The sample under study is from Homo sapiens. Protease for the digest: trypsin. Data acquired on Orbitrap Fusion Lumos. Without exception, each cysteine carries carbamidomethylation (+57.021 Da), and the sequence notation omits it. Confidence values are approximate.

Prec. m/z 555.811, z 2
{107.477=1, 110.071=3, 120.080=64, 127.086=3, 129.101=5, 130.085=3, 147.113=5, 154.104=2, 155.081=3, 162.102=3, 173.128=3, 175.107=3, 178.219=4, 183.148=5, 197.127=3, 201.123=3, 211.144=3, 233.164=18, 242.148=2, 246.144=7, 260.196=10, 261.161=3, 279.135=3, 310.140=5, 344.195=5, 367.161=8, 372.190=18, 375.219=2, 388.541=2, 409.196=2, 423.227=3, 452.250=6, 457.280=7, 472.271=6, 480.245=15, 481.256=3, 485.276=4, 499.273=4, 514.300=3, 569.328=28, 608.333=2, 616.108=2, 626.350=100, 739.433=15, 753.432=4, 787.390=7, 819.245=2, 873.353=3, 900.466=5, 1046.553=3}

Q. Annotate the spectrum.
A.
- 120.080: immonium F
- 127.086: GP-CO internal
- 129.101: y1-H2O
- 130.085: y1-NH3
- 147.113: y1
- 155.081: GP internal
- 197.127: a2
- 233.164: IF-CO internal
- 260.196: y2
- 261.161: IF internal
- 310.140: PPD internal
- 344.195: a3
- 367.161: GPPD internal
- 372.190: b3
- 375.219: y3
- 457.280: a4
- 472.271: y4
- 485.276: b4
- 569.328: y5
- 608.333: y6-H2O
- 626.350: y6
- 739.433: y7

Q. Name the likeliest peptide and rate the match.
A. [Gln->pyro-Glu]-QIFIGPPDIK
ID confidence: very high, 99%